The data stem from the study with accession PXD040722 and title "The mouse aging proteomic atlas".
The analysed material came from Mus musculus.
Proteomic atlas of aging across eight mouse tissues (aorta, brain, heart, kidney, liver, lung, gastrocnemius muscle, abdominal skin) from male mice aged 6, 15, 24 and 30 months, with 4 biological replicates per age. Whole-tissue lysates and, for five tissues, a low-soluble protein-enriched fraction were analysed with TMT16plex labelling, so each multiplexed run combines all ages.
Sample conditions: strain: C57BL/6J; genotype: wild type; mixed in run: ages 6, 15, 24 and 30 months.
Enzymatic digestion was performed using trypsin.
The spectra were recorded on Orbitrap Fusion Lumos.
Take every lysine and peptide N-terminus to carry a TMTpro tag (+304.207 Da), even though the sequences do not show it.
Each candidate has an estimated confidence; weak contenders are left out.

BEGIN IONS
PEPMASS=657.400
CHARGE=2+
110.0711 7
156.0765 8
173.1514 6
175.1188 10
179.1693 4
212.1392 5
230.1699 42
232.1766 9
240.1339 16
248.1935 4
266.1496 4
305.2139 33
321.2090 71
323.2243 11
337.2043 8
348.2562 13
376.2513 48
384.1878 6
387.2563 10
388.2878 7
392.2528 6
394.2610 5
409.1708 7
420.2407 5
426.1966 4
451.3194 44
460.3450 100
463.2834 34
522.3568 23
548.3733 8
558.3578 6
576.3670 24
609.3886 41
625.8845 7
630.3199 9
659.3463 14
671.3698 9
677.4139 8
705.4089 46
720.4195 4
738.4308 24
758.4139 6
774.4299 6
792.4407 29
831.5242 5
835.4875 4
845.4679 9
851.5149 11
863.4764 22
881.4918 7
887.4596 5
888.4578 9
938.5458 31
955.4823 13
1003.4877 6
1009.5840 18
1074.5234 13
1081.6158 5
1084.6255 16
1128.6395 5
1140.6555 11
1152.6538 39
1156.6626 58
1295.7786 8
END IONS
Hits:
1. ASLESAK (prob. 0.99)
Chemical formula: C45[13C]14H102N10[15N]4O18 | Monoisotopic mass: 1312.7848 Da | Cleavages seen: 6 of 6 | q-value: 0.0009 | Protein: Golgin subfamily A member 5 (Golga5, Q9QYE6) | Observed mass: 1312.785 Da
Ions assigned:
305.21 tag ion
348.26 a1
376.25 b1
451.32 y1
463.28 b2
522.36 y2
548.37 a3
558.36 b3-H2O
576.37 b3
609.39 y3
677.41 a4
705.41 b4
720.42 y4-H2O
738.43 y4
774.43 b5-H2O
792.44 b5
835.49 a6
845.47 b6-H2O
851.51 y5
863.48 b6
938.55 y6